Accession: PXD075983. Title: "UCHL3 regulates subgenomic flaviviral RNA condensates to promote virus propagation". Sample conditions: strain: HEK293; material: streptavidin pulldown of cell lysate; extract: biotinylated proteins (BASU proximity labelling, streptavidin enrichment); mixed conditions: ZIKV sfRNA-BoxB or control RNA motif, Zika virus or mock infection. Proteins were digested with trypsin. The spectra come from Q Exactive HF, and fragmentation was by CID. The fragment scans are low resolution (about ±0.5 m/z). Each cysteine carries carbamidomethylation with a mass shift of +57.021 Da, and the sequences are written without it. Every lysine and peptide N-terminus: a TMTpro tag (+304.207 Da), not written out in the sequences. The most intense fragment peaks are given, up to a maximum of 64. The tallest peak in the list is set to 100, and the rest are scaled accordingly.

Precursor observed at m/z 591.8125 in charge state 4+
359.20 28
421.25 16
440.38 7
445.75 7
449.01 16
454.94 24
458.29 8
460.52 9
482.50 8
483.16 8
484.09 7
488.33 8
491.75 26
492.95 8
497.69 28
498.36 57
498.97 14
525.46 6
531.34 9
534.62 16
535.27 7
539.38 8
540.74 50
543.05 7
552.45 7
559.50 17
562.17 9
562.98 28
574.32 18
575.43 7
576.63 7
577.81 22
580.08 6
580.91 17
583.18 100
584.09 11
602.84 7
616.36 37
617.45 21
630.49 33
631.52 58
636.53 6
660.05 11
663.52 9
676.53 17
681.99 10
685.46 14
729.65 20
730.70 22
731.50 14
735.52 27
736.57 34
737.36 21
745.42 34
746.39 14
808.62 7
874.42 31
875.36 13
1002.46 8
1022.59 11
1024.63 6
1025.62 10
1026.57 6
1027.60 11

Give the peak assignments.
359.20: y3 +PSR, 458.29: y4 +V, 616.36: y6 +GT, 745.42: y7 +E, 874.42: y8 +E, 1002.46: y9 +Q, 552.45: y10²⁺ +T, 685.46: y12²⁺ +EH, 498.36: b3²⁺ +EKE, 562.98: b4²⁺ +E, 631.52: b5²⁺ +H, 681.99: b6²⁺ +T, 540.74: b8³⁺ +QE, 746.39: y7 iso1, 875.36: y8 iso1

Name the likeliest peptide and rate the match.
EKEEHTQEEGTVPSR
Conf.: 0.99
Close rivals: nothing close

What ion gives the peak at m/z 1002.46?
The annotation at m/z 1002.46 is y9, which stands for the last 9 residues (QEEGTVPSR), charge 1+.

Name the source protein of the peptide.
ETS translocation variant 3 (ETV3, P41162), residues 399 to 413.

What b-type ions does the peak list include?
b3, b4, b5, b6 and b8.

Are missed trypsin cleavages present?
After K2; 1 in total.